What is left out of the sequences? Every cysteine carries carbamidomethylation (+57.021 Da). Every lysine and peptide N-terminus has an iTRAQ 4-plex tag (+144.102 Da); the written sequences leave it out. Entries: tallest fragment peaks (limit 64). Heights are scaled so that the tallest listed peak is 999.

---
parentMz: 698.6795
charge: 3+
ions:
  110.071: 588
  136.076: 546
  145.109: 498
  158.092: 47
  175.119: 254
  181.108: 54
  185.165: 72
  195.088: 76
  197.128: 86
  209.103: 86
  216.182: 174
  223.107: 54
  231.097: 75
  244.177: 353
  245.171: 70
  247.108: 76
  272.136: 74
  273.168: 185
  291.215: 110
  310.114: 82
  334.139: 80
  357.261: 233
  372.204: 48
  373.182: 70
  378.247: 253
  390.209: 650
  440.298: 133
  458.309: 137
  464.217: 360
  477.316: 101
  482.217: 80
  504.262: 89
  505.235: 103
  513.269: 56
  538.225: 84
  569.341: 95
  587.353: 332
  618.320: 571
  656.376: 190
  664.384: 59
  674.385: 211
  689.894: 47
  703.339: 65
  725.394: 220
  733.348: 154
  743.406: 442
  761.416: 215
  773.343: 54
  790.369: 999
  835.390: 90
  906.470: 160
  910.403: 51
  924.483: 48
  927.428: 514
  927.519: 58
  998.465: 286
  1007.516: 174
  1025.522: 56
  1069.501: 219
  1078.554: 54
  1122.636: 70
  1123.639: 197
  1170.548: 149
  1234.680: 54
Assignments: {"175.119": "y1 +R", "390.209": "y3 +TN", "505.235": "y4 +D", "618.320": "y5 +L", "733.348": "y6 +D", "790.369": "y7 +G", "927.428": "y8 +H", "464.217": "y8++", "998.465": "y9 +A", "1069.501": "y10 +A", "1170.548": "y11 +T", "244.177": "b1 +V", "357.261": "b2 +I", "458.309": "b3 +T", "587.353": "b4 +E", "674.385": "b5 +S", "761.416": "b6 +S", "924.483": "b7 +Y", "1025.522": "b8 +T", "158.092": "y1-NH3", "272.136": "y2-NH3", "373.182": "y3-NH3", "773.343": "y7-NH3", "910.403": "y8-NH3", "440.298": "b3-H2O", "569.341": "b4-H2O", "656.376": "b5-H2O", "743.406": "b6-H2O", "906.470": "b7-H2O", "1007.516": "b8-H2O", "1078.554": "b9-H2O", "216.182": "a1", "181.108": "int(AH-CO)", "195.088": "int(HG)", "209.103": "int(AH)", "231.097": "int(TE)", "310.114": "int(HGD)", "110.071": "imm(H)", "136.076": "imm(Y)", "145.109": "cleaved tag"}
Putative peptide: VITESSYTAAHGDLDTNR - almost certain
PTMs: only the fixed ones
Elemental formula: C85[13C]3H140N25[15N]O33
Calculated mass: 2093.0147 Da
Precursor error: +0.9 ppm
Intensity explained: 81%
Backbone bonds with an ion: 16 of 17
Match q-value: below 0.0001
Residues the ladder does not order: T16-N17

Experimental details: Biological source: Mus musculus. Sample details: material: sperm; itraq mix: Cmtm4 knockout and wild type. Digestion enzyme: trypsin. Mass spectrometer used: Q Exactive.